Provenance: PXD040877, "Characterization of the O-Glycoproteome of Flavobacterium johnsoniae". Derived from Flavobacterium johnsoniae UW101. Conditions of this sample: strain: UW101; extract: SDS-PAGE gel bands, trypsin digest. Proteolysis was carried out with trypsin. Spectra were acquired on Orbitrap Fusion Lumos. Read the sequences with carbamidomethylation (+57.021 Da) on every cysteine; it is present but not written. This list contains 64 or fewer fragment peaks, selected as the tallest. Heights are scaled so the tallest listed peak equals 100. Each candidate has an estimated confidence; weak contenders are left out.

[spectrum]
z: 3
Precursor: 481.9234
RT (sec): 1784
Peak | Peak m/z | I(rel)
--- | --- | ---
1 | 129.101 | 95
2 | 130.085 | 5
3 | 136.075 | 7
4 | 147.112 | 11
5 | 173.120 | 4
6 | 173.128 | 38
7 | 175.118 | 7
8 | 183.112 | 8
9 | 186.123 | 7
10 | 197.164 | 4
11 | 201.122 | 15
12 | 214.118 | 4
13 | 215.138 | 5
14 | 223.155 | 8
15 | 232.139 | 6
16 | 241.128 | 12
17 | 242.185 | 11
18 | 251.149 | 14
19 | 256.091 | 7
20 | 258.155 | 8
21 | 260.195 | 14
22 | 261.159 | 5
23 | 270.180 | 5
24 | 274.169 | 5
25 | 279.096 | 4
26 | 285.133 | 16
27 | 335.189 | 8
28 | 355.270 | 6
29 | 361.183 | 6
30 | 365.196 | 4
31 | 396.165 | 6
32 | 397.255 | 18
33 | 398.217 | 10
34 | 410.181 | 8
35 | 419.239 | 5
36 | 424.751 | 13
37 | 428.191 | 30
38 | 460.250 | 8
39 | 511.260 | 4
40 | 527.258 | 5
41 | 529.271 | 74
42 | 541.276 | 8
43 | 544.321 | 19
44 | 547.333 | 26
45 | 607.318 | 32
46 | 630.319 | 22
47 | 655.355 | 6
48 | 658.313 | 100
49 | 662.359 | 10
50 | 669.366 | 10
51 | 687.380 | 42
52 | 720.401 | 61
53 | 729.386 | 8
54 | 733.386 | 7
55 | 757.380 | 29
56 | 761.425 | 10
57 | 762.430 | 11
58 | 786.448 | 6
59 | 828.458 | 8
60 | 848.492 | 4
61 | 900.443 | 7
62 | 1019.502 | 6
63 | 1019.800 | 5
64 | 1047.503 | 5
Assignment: TRVGDEVE[Methyl]FHLK
Match confidence: 90%
PTMs: methylation on E8
Molecular formula: C64H102N18O20
Calculated monoisotopic mass: 1442.7518 Da
Bond coverage: 8 of 11
Protein match: Copper-containing nitrite reductase (Fjoh_2418, A5FH74)
Location: 99-110
Neutral mass: 1442.748 Da
Stretches of unproven order: T1-R2, V3-D5
Ions assigned: y1-H2O 129.101, y1-NH3 130.085, y1 147.112, b2-NH3 241.128, y2-H2O 242.185, b2 258.155, y2 260.195, y5-H2O²⁺ 335.189, y3 397.255, internal-FHL 398.217, internal-E[Methyl]FH-H2O 410.181, internal-E[Methyl]FH 428.191, b5-H2O 511.260, internal-VE[Methyl]FH 527.258, b5 529.271, internal-E[Methyl]FHL 541.276, y4 544.321, a6 630.319, b6 658.313, y5-H2O 669.366, y5 687.380, a7 729.386, b7 757.380, y6 786.448, b8 900.443, b9 1047.503